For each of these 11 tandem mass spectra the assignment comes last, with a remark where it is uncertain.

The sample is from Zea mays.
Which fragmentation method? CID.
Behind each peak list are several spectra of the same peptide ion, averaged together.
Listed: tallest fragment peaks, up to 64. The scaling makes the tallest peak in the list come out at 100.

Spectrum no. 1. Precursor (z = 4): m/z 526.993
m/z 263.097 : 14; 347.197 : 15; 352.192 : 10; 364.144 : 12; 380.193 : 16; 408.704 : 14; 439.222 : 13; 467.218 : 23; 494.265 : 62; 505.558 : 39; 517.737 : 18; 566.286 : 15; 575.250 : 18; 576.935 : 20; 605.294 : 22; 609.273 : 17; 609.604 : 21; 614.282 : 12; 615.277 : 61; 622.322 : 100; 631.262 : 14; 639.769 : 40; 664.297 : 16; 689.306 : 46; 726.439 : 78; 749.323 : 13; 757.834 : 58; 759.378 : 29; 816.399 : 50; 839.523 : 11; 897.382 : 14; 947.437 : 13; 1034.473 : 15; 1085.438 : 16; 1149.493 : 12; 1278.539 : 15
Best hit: GGFDTIHVEDSMGHQFATR (99%)
Peaks accounted for: 622.322 (y5); 494.265 (y4); 615.277 (y16³⁺); 757.834 (y13²⁺); 816.399 (y7); 689.306 (y12²⁺); 639.769 (y11²⁺); 505.558 (y13³⁺); 759.378 (y6); 467.218 (int DTIH); 605.294 (y5-NH3); 576.935 (y15³⁺); 517.737 (y9²⁺); 575.250 (y10²⁺); 380.193 (y6²⁺); 664.297 (y17³⁺); 347.197 (y3); 1034.473 (y9); 1278.539 (y11); 408.704 (y7²⁺); 631.262 (y11-NH3²⁺); 263.097 (int FD); 749.323 (y13-NH3²⁺); 947.437 (y8); 1149.493 (y10); 364.144 (int FDT); 352.192 (int TIH)

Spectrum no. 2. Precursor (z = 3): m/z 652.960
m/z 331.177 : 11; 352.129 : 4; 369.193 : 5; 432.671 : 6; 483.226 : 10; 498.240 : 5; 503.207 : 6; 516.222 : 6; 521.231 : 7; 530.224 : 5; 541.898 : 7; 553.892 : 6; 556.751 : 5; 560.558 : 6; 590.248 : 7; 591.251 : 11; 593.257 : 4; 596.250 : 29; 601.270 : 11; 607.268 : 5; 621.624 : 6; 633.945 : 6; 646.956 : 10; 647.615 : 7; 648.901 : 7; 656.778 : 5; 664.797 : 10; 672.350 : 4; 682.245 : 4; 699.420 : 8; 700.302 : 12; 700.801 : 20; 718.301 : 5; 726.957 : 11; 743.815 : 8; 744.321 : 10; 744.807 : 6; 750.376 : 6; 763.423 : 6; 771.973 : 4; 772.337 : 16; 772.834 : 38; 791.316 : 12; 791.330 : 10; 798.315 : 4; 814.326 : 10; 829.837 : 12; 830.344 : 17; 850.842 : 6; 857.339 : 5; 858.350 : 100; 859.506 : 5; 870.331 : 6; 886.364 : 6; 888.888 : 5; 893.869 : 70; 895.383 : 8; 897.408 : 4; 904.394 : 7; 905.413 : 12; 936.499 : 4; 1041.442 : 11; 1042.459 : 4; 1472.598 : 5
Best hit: GLAGDGSADTAHLSNNEN[Deamidated]GR (75%) or GLAGDGSADTAHLSNN[Deamidated]ENGR (25%)
Same sequence; the site is what is uncertain.
Peaks accounted for (first sequence): 858.350 (y17²⁺); 893.869 (y18²⁺); 596.250 (y18³⁺); 700.801 (y13²⁺ 13C); 830.344 (y16²⁺ 13C); 772.337 (y15²⁺); 829.837 (y16²⁺); 700.302 (y13²⁺); 1041.442 (y9); 646.956 (precursor-H2O³⁺); 664.797 (y12²⁺); 791.330 (y7); 744.321 (b9); 743.815 (y14²⁺); 521.231 (y9²⁺); 590.248 (y5); 904.394 (y8); 886.364 (y8-H2O); 633.945 (y19³⁺); 556.751 (y10²⁺); 607.268 (y11²⁺); 1042.459 (y9 13C)

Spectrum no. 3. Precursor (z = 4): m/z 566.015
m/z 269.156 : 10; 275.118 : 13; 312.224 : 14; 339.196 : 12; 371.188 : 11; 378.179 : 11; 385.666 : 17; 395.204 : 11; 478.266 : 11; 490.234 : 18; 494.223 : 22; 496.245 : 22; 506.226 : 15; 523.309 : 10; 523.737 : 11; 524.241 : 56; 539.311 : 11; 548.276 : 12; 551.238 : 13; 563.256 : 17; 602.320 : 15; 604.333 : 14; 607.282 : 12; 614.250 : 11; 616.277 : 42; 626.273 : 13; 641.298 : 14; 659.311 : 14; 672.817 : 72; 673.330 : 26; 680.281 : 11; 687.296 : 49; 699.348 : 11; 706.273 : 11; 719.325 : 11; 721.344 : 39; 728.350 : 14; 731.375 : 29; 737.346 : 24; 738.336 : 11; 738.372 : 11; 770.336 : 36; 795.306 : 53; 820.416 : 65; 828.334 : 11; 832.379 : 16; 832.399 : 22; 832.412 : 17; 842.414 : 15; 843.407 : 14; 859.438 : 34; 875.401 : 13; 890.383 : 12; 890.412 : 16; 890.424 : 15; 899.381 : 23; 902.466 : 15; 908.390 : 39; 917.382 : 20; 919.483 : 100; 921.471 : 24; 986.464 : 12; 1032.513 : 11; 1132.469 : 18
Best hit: GIHSEYTELVSHLDEGSMEK (99%)
Peaks accounted for: 672.817 (y12²⁺); 524.241 (b5); 795.306 (y7); 687.296 (b6); 616.277 (y11²⁺); 908.390 (y8); 770.336 (b7-H2O); 673.330 (y12²⁺ 13C); 737.346 (y13²⁺); 899.381 (b8-H2O); 496.245 (a5); 494.223 (y4); 917.382 (b8); 1132.469 (y10); 385.666 (b7-H2O²⁺); 506.226 (b5-H2O); 728.350 (y13-H2O²⁺); 659.311 (a6); 551.238 (y5); 875.401 (b16-H2O²⁺); 607.282 (y11-H2O²⁺); 890.383 (y8-H2O); 680.281 (y6); 395.204 (b4)

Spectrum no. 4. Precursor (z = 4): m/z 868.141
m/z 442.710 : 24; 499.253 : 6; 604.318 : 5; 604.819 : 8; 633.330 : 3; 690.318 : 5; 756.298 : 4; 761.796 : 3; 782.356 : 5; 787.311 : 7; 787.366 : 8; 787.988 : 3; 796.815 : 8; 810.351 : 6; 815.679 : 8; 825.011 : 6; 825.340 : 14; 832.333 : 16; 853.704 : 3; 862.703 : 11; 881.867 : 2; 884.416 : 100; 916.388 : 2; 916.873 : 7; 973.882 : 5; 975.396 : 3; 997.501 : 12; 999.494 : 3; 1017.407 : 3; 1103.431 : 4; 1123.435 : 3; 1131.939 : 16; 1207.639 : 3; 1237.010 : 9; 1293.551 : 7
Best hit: GMPHSN[Deamidated]GDLHDDPFAAPADSN[Deamidated]GGPILPPPTEMGR (90%)
Peaks accounted for: 884.416 (y8); 442.710 (y8²⁺); 1131.939 (b23²⁺); 832.333 (b16²⁺); 825.340 (b25³⁺ 13C); 997.501 (y9); 862.703 (b26³⁺); 1237.010 (b25²⁺); 787.366 (y7); 796.815 (b15²⁺); 1293.551 (b26²⁺); 787.311 (b24³⁺); 499.253 (y9²⁺); 825.011 (b25³⁺); 604.318 (y11²⁺); 973.882 (b19²⁺); 690.318 (y6); 1103.431 (b22²⁺); 1123.435 (b23-NH3²⁺); 1017.407 (b20²⁺); 1207.639 (y11); 916.388 (b18²⁺)

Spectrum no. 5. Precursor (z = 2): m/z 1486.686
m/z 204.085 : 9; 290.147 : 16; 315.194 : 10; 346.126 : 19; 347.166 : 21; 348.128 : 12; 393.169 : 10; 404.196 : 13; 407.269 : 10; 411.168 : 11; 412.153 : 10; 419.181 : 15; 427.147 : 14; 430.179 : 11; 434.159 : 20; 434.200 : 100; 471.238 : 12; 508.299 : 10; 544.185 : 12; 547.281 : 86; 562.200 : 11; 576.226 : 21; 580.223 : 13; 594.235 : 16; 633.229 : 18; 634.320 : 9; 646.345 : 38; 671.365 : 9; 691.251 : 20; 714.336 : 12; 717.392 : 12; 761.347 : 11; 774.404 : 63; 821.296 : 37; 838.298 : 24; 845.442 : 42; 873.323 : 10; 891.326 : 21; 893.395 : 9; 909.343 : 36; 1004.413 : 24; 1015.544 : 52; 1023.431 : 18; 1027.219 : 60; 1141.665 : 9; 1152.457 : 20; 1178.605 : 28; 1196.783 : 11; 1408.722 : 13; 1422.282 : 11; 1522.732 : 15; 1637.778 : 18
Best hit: EFSTEDEAIELAN[Deamidated]DTQYGLAGAVISGDR (75%) or EFSTEDEAIELANDTQ[Deamidated]YGLAGAVISGDR (20%)
Same sequence; the site is what is uncertain.
Peaks accounted for (first sequence): 434.200 (y4); 547.281 (y5); 774.404 (y8); 1015.544 (y11); 845.442 (y9); 646.345 (y6); 909.343 (b8); 1178.605 (y12); 1004.413 (b9-H2O); 838.298 (b7); 891.326 (b8-H2O); 576.226 (b5-H2O); 347.166 (y3); 691.251 (b6-H2O); 346.126 (int TED); 1637.778 (y16); 290.147 (y2); 594.235 (b5); 1522.732 (y15); 717.392 (y7); 393.169 (int TQY)

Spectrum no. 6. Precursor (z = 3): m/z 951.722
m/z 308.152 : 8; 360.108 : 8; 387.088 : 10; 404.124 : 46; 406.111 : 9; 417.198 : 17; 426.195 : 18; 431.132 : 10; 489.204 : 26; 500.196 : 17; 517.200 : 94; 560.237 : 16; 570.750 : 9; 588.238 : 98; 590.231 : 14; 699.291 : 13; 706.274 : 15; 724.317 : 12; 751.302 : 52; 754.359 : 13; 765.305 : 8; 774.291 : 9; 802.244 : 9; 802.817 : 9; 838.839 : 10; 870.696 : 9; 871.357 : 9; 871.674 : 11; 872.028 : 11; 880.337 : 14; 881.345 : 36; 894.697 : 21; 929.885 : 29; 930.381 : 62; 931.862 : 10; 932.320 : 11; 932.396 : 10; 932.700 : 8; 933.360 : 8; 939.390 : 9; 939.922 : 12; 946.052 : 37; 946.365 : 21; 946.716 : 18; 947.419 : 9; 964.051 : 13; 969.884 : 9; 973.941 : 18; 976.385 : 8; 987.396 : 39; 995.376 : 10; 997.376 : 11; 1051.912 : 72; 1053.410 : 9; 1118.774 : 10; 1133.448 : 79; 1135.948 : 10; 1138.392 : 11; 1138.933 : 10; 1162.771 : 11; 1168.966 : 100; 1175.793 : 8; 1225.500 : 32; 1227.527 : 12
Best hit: GDAC[Carbamidomethyl]LAYEDPSAAHSAGGFYNN[Deamidated]YDMR (75%) or GDAC[Carbamidomethyl]LAYEDPSAAHSAGGFYN[Deamidated]NYDMR (15%)
Same sequence; the site is what is uncertain.
Peaks accounted for (first sequence): 1168.966 (y21²⁺); 588.238 (b6); 517.200 (b5); 1133.448 (y20²⁺); 1051.912 (y19²⁺); 930.381 (b19-H2O²⁺); 751.302 (b7); 404.124 (b4); 987.396 (y18²⁺); 946.052 (precursor-NH3³⁺); 881.345 (y16²⁺); 1225.500 (y22²⁺); 929.885 (y17²⁺); 489.204 (a5); 560.237 (a6); 880.337 (b8); 995.376 (b9); 870.696 (y23³⁺); 939.390 (b19²⁺); 932.700 (y25³⁺); 976.385 (y7)

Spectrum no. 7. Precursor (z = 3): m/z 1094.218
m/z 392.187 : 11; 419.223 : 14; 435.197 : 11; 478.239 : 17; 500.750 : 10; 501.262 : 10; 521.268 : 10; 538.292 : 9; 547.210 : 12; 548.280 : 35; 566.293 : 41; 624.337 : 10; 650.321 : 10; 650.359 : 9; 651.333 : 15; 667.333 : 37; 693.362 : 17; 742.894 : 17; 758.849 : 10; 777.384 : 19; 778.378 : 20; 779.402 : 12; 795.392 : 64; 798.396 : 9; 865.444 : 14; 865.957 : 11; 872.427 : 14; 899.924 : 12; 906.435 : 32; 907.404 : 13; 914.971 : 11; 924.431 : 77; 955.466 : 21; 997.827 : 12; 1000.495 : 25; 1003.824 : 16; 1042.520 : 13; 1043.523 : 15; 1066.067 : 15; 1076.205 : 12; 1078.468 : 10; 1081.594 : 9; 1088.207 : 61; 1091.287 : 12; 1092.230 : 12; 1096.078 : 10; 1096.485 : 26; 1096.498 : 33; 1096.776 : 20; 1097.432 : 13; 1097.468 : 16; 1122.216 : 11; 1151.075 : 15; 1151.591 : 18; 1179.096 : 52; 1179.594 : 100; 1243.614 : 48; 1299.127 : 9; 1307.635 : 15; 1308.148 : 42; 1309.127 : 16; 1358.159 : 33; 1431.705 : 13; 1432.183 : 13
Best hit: GTIFFTQEGDGPTTVTGSVSGLKPGLHGFHVH (90%)
Peaks accounted for: 1179.594 (y24²⁺ 13C); 924.431 (b8); 795.392 (b7); 1088.207 (precursor-H2O³⁺); 1179.096 (y24²⁺); 1243.614 (y25²⁺); 1308.148 (y26²⁺ 13C); 566.293 (b5); 667.333 (b6); 548.280 (b5-H2O); 1358.159 (y27²⁺); 1096.498 (b10); 906.435 (b8-H2O); 1000.495 (y9); 778.378 (b7-NH3); 777.384 (b7-H2O); 693.362 (y13²⁺); 742.894 (y14²⁺); 1003.824 (y29³⁺); 1307.635 (y26²⁺); 419.223 (b4); 865.444 (y17²⁺); 907.404 (b8-NH3); 1431.705 (y28²⁺); 865.957 (y17²⁺ 13C); 914.971 (y18²⁺); 500.750 (y9²⁺); 1078.468 (b10-H2O); 538.292 (a5); 1299.127 (y26-NH3²⁺)

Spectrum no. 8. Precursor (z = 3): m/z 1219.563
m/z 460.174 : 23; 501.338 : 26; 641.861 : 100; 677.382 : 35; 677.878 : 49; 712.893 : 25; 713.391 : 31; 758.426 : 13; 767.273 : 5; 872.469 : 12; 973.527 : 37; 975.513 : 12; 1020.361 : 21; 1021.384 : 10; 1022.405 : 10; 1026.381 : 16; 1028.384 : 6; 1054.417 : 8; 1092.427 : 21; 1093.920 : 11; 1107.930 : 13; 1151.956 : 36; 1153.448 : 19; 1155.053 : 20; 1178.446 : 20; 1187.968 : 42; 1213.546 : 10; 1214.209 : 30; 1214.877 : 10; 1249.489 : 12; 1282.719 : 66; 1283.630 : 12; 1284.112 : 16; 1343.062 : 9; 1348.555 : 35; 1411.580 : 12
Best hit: EC[Carbamidomethyl]AVDSTEQASAVTSN[Deamidated]TDDSYAAPLVTNQEQLLK (90%)
Peaks accounted for: 641.861 (y11²⁺); 1282.719 (y11); 677.878 (y12²⁺ 13C); 973.527 (y8); 677.382 (y12²⁺); 1348.555 (b13); 713.391 (y13²⁺ 13C); 501.338 (y4); 712.893 (y13²⁺); 460.174 (b4); 1020.361 (b9); 1178.446 (b11); 1155.053 (y21²⁺); 1284.112 (y24²⁺ 13C); 758.426 (y6); 1249.489 (b12); 1283.630 (y24²⁺); 872.469 (y7); 1213.546 (precursor-H2O³⁺)

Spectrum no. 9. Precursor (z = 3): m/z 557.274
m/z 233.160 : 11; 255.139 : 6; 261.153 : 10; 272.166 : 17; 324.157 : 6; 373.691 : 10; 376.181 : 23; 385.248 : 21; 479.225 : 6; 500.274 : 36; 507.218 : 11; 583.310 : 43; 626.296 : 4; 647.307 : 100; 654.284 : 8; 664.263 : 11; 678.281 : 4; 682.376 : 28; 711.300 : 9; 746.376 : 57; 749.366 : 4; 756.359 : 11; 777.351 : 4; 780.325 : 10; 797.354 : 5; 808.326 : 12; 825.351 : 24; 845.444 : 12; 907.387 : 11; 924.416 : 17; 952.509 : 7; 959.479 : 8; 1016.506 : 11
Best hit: FLDMFGNVVM[Oxidation]DIPR (99%)
Peaks accounted for: 647.307 (y5); 746.376 (y6); 583.310 (y5-CH4SO); 500.274 (y4); 682.376 (y6-CH4SO); 825.351 (b7); 376.181 (b3); 385.248 (y3); 924.416 (b8); 272.166 (y2); 845.444 (y7); 808.326 (b7-NH3); 1016.506 (y9); 233.160 (a2); 907.387 (b8-NH3); 507.218 (b4); 261.153 (b2); 373.691 (y6²⁺); 711.300 (b6); 654.284 (b5); 959.479 (y8); 952.509 (y9-CH4SO); 255.139 (y2-NH3); 324.157 (y5²⁺); 479.225 (a4); 797.354 (a7); 626.296 (a5)

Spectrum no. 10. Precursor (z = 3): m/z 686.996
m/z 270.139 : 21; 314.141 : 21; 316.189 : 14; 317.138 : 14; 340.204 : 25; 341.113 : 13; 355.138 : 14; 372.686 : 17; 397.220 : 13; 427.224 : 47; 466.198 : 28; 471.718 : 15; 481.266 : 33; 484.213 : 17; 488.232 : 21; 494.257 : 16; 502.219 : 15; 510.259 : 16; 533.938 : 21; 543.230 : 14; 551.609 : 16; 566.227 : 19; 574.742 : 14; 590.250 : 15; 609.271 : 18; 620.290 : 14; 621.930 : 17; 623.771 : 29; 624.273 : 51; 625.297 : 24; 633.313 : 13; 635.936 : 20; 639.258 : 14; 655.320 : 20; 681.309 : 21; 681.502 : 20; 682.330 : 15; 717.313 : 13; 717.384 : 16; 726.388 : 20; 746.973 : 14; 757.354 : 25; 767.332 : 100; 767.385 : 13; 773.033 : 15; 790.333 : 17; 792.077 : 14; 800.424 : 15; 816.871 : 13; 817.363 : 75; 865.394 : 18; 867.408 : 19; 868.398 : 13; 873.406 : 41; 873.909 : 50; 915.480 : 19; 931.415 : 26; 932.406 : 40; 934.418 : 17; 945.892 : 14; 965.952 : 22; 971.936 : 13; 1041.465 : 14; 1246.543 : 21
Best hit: GAGQIVTWVTDPMHGNTM[Oxidation]K (50%) or GAGQIVTWVTDPM[Oxidation]HGNTMK (40%)
Same sequence; the site is what is uncertain.
Peaks accounted for (first sequence): 767.332 (y13²⁺); 873.909 (y15²⁺ 13C); 427.224 (b5); 873.406 (y15²⁺); 623.771 (y11²⁺); 466.198 (y8²⁺); 931.415 (y8); 625.297 (y16³⁺); 965.952 (y17²⁺); 314.141 (b4); 1246.543 (y11); 681.309 (precursor-NH3³⁺); 867.408 (y8-CH4SO); 502.219 (int WVTD); 816.871 (y14²⁺); 868.398 (y8-CH4SO 13C)

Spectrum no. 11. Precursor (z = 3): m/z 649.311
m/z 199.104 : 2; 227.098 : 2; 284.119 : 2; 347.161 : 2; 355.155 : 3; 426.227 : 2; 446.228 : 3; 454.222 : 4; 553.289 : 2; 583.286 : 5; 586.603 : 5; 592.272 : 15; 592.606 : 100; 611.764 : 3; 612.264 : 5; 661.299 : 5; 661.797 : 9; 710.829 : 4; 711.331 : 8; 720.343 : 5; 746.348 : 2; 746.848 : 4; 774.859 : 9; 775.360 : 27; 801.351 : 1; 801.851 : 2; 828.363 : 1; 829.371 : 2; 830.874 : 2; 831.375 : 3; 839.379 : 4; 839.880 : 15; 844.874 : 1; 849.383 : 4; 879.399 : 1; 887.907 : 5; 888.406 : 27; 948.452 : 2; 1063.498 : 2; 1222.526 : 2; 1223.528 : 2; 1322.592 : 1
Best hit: GIPEGAVVC[Carbamidomethyl]N[Deamidated]VEHHVGDR (99%)
Peaks accounted for: 592.606 (y16³⁺); 888.406 (y16²⁺); 775.360 (y14²⁺); 839.880 (y15²⁺); 661.797 (y11²⁺); 711.331 (y12²⁺); 612.264 (y10²⁺); 583.286 (y5); 720.343 (y6); 454.222 (b5); 746.848 (y13²⁺); 849.383 (y7); 355.155 (int PEGA); 446.228 (y4); 831.375 (y7-H2O); 1223.528 (y10); 830.874 (y15-H2O²⁺); 553.289 (int PEGAVV); 227.098 (int PE); 284.119 (int PEG); 347.161 (y3); 948.452 (y8); 1063.498 (y9); 199.104 (int PE-CO); 426.227 (a5); 1322.592 (y11); 879.399 (y16-H2O²⁺)